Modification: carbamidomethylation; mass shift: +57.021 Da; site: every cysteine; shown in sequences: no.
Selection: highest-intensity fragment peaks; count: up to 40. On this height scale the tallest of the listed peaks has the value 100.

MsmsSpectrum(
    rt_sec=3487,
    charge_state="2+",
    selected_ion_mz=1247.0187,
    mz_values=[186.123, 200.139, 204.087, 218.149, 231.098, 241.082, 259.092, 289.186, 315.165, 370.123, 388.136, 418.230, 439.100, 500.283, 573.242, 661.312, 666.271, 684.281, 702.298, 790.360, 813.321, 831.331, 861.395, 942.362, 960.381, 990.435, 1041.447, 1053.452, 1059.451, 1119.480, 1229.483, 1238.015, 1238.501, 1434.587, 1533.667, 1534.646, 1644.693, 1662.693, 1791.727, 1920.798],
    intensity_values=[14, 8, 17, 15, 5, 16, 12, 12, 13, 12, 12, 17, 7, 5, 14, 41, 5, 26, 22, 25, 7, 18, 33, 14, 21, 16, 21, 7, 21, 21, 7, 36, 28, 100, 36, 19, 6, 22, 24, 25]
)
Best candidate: EEEGKEEEVGEEEEAEGGEEAAK
Confidence in the match: very strong, 99%
Explained intensity: 92%; Bond coverage: 15 of 22; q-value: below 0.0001; Neutral mass: 2492.023 Da; Residues whose order the peaks leave open: G4-K5, G10-E12, G17-E19, A22-K23
Ions assigned: 186.12 is int GK | 200.14 is y2-H2O | 218.15 is y2 | 231.10 is a2 | 241.08 is b2-H2O | 259.09 is b2 | 289.19 is y3 | 315.17 is int EGK | 370.12 is b3-H2O | 388.14 is b3 | 418.23 is y4 | 573.24 is b5 | 661.31 is y7 | 684.28 is b6-H2O | 702.30 is b6 | 790.36 is y8 | 813.32 is b7-H2O | 831.33 is b7 | 861.40 is y9 | 942.36 is b8-H2O | 960.38 is b8 | 990.44 is y10 | 1041.45 is b9-H2O | 1053.45 is y20^2 | 1059.45 is b9 | 1119.48 is y11 | 1238.02 is precursor-H2O^2 | 1238.50 is precursor-NH3^2 | 1434.59 is y14 | 1533.67 is y15 | 1644.69 is y16-H2O | 1662.69 is y16 | 1791.73 is y17 | 1920.80 is y18

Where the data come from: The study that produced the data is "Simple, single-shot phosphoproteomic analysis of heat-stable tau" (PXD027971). The study's record names Macaca mulatta and Rattus norvegicus. Sample details: material: dorsolateral prefrontal cortex; time: 28.6 years of age; age group: aged; extract: heat-stable fraction, TiO2 phosphopeptide enrichment. Enzyme used for proteolysis: trypsin. Analysis was carried out on Q Exactive.